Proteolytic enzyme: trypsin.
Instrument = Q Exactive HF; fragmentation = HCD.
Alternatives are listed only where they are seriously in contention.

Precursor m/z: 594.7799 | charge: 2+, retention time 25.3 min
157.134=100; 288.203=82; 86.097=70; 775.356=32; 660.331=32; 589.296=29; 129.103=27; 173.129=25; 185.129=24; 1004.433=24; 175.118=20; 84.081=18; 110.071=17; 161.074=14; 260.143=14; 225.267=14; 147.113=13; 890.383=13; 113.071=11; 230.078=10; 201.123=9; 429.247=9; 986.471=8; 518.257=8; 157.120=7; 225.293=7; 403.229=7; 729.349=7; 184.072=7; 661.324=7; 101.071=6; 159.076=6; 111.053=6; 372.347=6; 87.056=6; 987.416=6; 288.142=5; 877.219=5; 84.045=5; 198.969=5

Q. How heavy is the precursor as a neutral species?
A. It is 1187.545 Da, since (m/z − 1.00728) × 2 gives that value.

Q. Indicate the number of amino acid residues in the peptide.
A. 11 residues in total.

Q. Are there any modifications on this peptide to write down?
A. Yes, the peptide carries deamidation on N5.

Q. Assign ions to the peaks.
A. 175.118 -> y1 +R, 288.203 -> y2 +I, 403.229 -> y3 +D, 518.257 -> y4 +D, 589.296 -> y5 +A, 660.331 -> y6 +A, 775.356 -> y7 +N[Deamidated], 890.383 -> y8 +D, 1004.433 -> y9 +N, 185.129 -> b2 +AI, 987.416 -> y9-NH3, 157.134 -> a2, 230.078 -> int. ND, 86.097 -> Imm-L/I, 87.056 -> Imm-N

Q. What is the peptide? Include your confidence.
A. AINDN[Deamidated]AADDIR 99%

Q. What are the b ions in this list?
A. b2.

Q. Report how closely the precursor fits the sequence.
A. The expected m/z is 594.7782, making the error +2.9 ppm.

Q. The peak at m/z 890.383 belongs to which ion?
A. The m/z 890.383 peak is y8, meaning the last 8 residues (DNAADDIR), charge 1+.

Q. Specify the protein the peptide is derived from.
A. Malate dehydrogenase (mdh, A0ABY6IAB7), residues 116 to 126.